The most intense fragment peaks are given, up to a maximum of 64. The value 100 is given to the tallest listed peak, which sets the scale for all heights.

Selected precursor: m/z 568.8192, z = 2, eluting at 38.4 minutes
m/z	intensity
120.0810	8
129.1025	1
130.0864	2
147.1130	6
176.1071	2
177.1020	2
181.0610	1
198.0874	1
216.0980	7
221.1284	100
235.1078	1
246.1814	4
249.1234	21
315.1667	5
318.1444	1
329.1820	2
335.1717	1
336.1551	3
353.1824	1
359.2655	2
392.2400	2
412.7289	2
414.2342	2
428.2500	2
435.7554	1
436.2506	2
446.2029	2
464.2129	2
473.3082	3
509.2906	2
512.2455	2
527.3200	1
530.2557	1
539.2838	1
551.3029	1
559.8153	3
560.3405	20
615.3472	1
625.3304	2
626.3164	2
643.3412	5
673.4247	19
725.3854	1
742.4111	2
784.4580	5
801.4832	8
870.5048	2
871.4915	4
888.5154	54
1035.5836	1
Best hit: TFSQISNLVK (prob. 0.99)
PTMs: none
Calculated monoisotopic mass: 1135.6237 Da
Mass error: +0.1 ppm
Explained intensity: 91%
Residues whose order the peaks leave open: none
Peak identities: 120.0810 = immonium F, 129.1025 = y1-H2O+, 130.0864 = y1-NH3+, 147.1130 = y1+, 198.0874 = SQ-H2O internal, 216.0980 = SQ internal, 221.1284 = a2+, 235.1078 = FS internal, 246.1814 = y2+, 249.1234 = b2+, 315.1667 = ISN internal, 318.1444 = b3-H2O+, 329.1820 = SQI internal, 336.1551 = b3+, 359.2655 = y3+, 392.2400 = y7-H2O++, 414.2342 = SNLV internal, 428.2500 = ISNL internal, 435.7554 = y8-H2O++, 436.2506 = y8-NH3++, 446.2029 = b4-H2O+, 464.2129 = b4+, 473.3082 = y4+, 509.2906 = y9-H2O++, 559.8153 = parent-H2O++, 560.3405 = y5+, 673.4247 = y6+, 784.4580 = y7-NH3+, 801.4832 = y7+, 870.5048 = y8-H2O+, 871.4915 = y8-NH3+, 888.5154 = y8+, 1035.5836 = y9+

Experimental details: Recorded for this sample: run type: standard. For these spectra the fragmentation method was HCD. Source: synthetic peptides.